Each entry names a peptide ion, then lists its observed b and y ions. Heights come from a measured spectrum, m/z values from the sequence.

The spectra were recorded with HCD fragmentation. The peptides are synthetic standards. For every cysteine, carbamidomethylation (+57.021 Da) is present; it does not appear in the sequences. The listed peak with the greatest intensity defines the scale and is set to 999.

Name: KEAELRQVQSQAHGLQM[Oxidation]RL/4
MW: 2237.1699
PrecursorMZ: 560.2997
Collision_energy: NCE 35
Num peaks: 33
132.1019 125 y(1)
258.1448 94 b(2)
288.2030 62 y(2)
364.2085 47 b(6)^2
428.2378 31 b(7)^2
435.2384 62 y(3)
435.7343 437 y(7)^2
458.2245 62 b(4)
471.2529 94 y(8)^2
502.5988 78 b(13)^3
521.6060 156 b(14)^3
535.2822 140 y(9)^2
541.8013 156 b(9)^2
556.6301 47 y(14)^3
559.3007 94 b(15)^3
563.2970 250 y(4)
571.3086 47 b(5)
578.7982 109 y(10)^2
585.3173 203 b(10)^2
594.3248 328 y(15)^3
601.9869 219 b(16)^3
637.3390 109 y(16)^3
649.3466 250 b(11)^2
661.0181 765 y(17)^3
684.8651 219 b(12)^2
692.3617 109 y(12)^2
704.0322 999 y(18)^3
733.4025 671 y(6)
838.4474 62 b(15)^2
870.4614 156 y(7)
941.4985 62 y(8)
955.5049 62 y(16)^2
1169.6273 78 b(10)

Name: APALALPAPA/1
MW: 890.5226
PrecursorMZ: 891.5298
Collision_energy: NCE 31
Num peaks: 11
169.0972 240 b(2)
187.1077 879 y(2)
240.1343 220 b(3)
258.1448 70 y(3)
353.2183 779 b(4)
355.1976 410 y(4)
424.2554 999 b(5)
468.2816 240 y(5)
537.3395 789 b(6)
634.3923 110 b(7)
705.4294 150 b(8)

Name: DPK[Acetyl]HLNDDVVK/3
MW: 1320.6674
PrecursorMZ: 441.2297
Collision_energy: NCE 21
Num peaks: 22
147.1128 361 y(1)
213.0870 83 b(2)
246.1812 111 y(2)
260.6294 28 b(4)^2
317.1714 28 b(5)^2
345.2496 166 y(3)
374.1928 166 b(6)^2
383.1925 83 b(3)
401.7189 194 y(7)^2
431.7063 166 b(7)^2
460.2766 139 y(4)
470.2484 361 y(8)^2
489.2198 388 b(8)^2
520.2514 222 b(4)
538.7540 166 b(9)^2
555.3011 999 y(9)^2
575.3035 277 y(5)
603.8275 472 y(10)^2
689.3464 361 y(6)
802.4305 55 y(7)
977.4323 139 b(8)
1076.5007 194 b(9)

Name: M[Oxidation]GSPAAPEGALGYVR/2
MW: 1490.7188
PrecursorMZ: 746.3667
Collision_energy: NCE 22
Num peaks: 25
175.1190 30 y(1)
205.0641 370 b(2)
274.1874 30 y(2)
292.0962 320 b(3)
460.1860 120 b(5)
481.2587 30 y(9)^2
494.2722 70 y(4)
516.7773 30 y(10)^2
531.2231 480 b(6)
600.8222 559 y(12)^2
607.3562 30 y(5)
644.3383 90 y(13)^2
735.4148 40 y(7)
757.3185 10 b(8)
864.4574 10 y(8)
885.3771 20 b(10)
961.5101 999 y(9)
998.4612 30 b(11)
1032.5472 240 y(10)
1103.5844 40 y(11)
1200.6372 809 y(12)
1218.5459 20 b(13)
1287.6692 20 y(13)
1317.6144 20 b(14)
1344.6907 10 y(14)

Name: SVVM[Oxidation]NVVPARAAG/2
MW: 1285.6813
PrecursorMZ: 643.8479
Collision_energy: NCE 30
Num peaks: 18
187.1077 190 b(2)
286.1761 130 b(3)
374.2146 20 y(4)
433.2115 80 b(4)
445.2518 20 y(5)
501.2635 50 y(10)^2
535.2948 30 b(10)^2
542.3045 999 y(6)
547.2545 60 b(5)
550.7977 40 y(11)^2
570.8134 20 b(11)^2
641.3729 699 y(7)
646.3229 130 b(6)
740.4413 180 y(8)
745.3913 30 b(7)
854.4843 360 y(9)
1001.5197 150 y(10)
1100.5881 40 y(11)

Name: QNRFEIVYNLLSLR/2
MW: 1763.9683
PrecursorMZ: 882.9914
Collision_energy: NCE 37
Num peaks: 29
175.1190 999 y(1)
243.1088 150 b(2)
288.2030 170 y(2)
375.2350 270 y(3)
399.2099 310 b(3)
444.2403 150 b(7)^2
488.3191 160 y(4)
525.7720 150 b(8)^2
546.2783 50 b(4)
582.7935 240 b(9)^2
601.4032 130 y(5)
639.3355 180 b(10)^2
675.3209 370 b(5)
715.4461 270 y(6)
761.9407 210 y(12)^2
788.4050 330 b(6)
818.9621 140 y(13)^2
878.5094 699 y(7)
887.4734 579 b(7)
977.5778 829 y(8)
1050.5367 260 b(8)
1090.6619 649 y(9)
1164.5796 410 b(9)
1219.7045 470 y(10)
1277.6637 220 b(10)
1366.7729 559 y(11)
1390.7478 110 b(11)
1477.7798 90 b(12)
1590.8639 30 b(13)

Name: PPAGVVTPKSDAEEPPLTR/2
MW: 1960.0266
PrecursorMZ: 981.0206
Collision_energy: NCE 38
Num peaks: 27
175.1190 110 y(1)
195.1128 80 b(2)
266.1499 100 b(3)
276.1666 10 y(2)
323.1714 240 b(4)
422.2398 440 b(5)
424.2554 90 b(9)^2
486.3035 40 y(4)
521.3082 240 b(6)
583.3562 999 y(5)
621.8199 20 y(11)^2
622.3559 140 b(7)
670.3463 60 y(12)^2
712.3988 90 y(6)
720.8701 10 y(13)^2
841.4414 40 y(7)
912.4785 330 y(8)
932.4942 150 y(18)^2
1027.5055 60 y(9)
1049.5626 40 b(11)
1114.5375 130 y(10)
1242.6324 50 y(11)
1249.6423 20 b(13)
1339.6852 569 y(12)
1378.6849 60 b(14)
1440.7329 190 y(13)
1539.8013 120 y(14)

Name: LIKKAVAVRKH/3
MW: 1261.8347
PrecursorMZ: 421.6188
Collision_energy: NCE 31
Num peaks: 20
156.0768 969 y(1)
227.1754 100 b(2)
242.1863 60 b(4)^2
284.1717 20 y(2)
305.6928 40 y(5)^2
355.2270 40 y(6)^2
355.2704 10 b(3)
390.7456 110 y(7)^2
440.2728 60 y(3)
454.7931 460 y(8)^2
483.3653 10 b(4)
490.3424 10 b(9)^2
518.8405 999 y(9)^2
539.3412 110 y(4)
554.3899 190 b(10)^2
575.3826 210 y(10)^2
610.3784 280 y(5)
709.4468 140 y(6)
780.4839 340 y(7)
908.5789 90 y(8)

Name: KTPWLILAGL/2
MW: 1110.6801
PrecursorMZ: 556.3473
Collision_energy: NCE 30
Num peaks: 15
132.1019 519 y(1)
189.1234 999 y(2)
230.1499 140 b(2)
260.1605 360 y(3)
370.2287 80 b(6)^2
373.2445 200 y(4)
426.7707 70 b(7)^2
462.2893 50 b(8)^2
486.3286 50 y(5)
626.3661 260 b(5)
739.4501 559 b(6)
852.5342 360 b(7)
882.5447 50 y(8)
923.5713 360 b(8)
980.5928 200 b(9)

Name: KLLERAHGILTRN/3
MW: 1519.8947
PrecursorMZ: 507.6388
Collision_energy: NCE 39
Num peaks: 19
133.0608 190 y(1)
242.1863 50 b(2)
289.1619 20 y(2)
390.2096 70 y(3)
405.7327 40 y(7)^2
424.7587 20 b(7)^2
441.2512 30 y(8)^2
453.2694 40 b(8)^2
503.2936 140 y(4)
509.8115 20 b(9)^2
519.3018 140 y(9)^2
583.8231 210 y(10)^2
616.3777 50 y(5)
616.8773 10 b(11)^2
640.3651 999 y(11)^2
673.3992 250 y(6)
696.9072 999 y(12)^2
810.4581 80 y(7)
881.4952 90 y(8)

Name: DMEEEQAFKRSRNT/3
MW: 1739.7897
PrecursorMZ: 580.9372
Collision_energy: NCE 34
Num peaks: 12
247.0747 397 b(2)
317.1750 15 y(5)^2
376.1173 88 b(3)
381.2225 29 y(6)^2
454.7567 73 y(7)^2
477.2416 29 y(4)
490.2752 132 y(8)^2
554.3045 279 y(9)^2
618.8258 397 y(10)^2
683.3471 661 y(11)^2
747.8684 999 y(12)^2
813.3887 15 y(13)^2